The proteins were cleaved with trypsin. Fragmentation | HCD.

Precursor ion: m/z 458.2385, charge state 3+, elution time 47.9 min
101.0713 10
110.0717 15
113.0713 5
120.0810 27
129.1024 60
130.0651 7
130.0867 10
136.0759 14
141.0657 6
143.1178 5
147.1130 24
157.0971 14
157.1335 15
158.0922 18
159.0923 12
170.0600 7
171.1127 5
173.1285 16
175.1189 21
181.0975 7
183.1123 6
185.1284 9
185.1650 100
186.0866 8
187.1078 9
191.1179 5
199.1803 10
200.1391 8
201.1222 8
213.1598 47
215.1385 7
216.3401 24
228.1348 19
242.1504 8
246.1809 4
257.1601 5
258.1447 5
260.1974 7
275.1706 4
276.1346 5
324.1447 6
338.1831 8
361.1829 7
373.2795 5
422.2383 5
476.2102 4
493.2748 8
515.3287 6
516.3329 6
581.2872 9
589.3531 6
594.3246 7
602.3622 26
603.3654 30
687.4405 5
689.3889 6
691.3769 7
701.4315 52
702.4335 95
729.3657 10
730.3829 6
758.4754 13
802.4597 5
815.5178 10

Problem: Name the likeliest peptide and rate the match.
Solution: {"TVHWGTPTAFQK": 0.99}

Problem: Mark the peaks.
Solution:
101.0713 → imm Q
110.0717 → imm H
120.0810 → imm F
129.1024 → y1-H2O
130.0867 → y1-NH3
147.1130 → y1
159.0923 → imm W
173.1285 → a2
183.1123 → b2-H2O
201.1222 → b2
257.1601 → y2-H2O
258.1447 → y2-NH3
275.1706 → y2
338.1831 → b3
422.2383 → y3
493.2748 → y4
581.2872 → b5
594.3246 → y5
691.3769 → y6

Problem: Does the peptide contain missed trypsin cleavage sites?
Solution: None present.